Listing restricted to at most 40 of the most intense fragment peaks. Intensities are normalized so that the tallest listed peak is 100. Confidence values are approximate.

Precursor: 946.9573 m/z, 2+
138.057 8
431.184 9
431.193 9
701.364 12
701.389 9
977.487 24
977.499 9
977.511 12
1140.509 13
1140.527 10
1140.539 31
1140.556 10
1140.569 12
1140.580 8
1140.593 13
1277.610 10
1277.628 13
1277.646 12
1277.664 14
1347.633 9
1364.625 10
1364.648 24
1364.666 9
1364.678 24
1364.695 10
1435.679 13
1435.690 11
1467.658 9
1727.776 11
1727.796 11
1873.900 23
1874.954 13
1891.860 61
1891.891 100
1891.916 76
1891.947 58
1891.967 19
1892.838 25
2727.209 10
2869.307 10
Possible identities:
#1 EISQASHYFERHLEF: 99%
PTMs: none
Chemical formula: C86H121N23O26
Monoisotopic mass: 1891.8853 Da
Precursor mass error: +7.8 ppm
Explained intensity: 19%
Bond coverage: 7 of 14
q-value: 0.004
Source protein: Interleukin-2 receptor subunit beta (IL2RB, P14784)
Position in protein: 153-167
Organism: Homo sapiens
Precursor neutral mass: 1891.900 Da
Order taken from the database: E1-Q4, F9-E10, R11-E14
Fragment matches:
y5	701.364
y7	977.487
y8	1140.539
y9	1277.610
y10-NH3	1347.633
y10	1364.648
y11	1435.679
b12-H2O	1467.658
b14	1727.796

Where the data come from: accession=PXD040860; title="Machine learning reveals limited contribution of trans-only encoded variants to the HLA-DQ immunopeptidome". Organism: Homo sapiens. Recorded for this sample: run type: fraction series; strain: IHW09072; material: HLA-homozygous B lymphoblastoid cells; medium: RPMI with 15% fetal bovine serum and sodium pyruvate; extract: HLA-DQ-bound peptides (SPVL3 antibody affinity eluate); fraction: RP-HPLC fraction 22. No digest: the peptides were measured without adding a protease. The mass spectrometer was TripleTOF 5600.